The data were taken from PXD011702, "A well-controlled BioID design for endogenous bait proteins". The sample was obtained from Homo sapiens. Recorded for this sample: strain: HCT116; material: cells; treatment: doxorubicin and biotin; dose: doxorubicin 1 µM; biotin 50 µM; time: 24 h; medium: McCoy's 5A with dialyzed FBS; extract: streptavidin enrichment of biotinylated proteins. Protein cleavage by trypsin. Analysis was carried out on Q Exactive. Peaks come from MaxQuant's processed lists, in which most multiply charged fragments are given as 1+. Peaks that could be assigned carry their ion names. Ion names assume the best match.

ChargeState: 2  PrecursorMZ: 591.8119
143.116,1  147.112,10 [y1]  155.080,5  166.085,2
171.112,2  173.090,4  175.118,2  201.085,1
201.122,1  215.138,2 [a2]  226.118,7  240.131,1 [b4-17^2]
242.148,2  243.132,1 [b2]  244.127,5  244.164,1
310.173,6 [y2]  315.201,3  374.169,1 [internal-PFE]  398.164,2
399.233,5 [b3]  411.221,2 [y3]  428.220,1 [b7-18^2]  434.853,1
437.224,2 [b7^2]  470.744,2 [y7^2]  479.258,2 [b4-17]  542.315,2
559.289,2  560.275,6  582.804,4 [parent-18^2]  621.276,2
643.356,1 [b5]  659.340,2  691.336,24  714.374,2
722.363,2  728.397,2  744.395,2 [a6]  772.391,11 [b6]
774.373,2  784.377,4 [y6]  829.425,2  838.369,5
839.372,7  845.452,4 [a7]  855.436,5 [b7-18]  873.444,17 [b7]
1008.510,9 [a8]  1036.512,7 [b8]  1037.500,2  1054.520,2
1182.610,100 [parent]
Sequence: IERPFETYK
Reliability: 0.99
Other candidates: none close
Theoretical neutral mass: 1181.6081 Da
Explained intensity: 66%
Cleavages seen: 6 of 8
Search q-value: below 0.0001
Protein match: Proliferation marker protein Ki-67 (MKI67, P46013)
Protein positions: 925-933
Precursor neutral mass: 1181.609 Da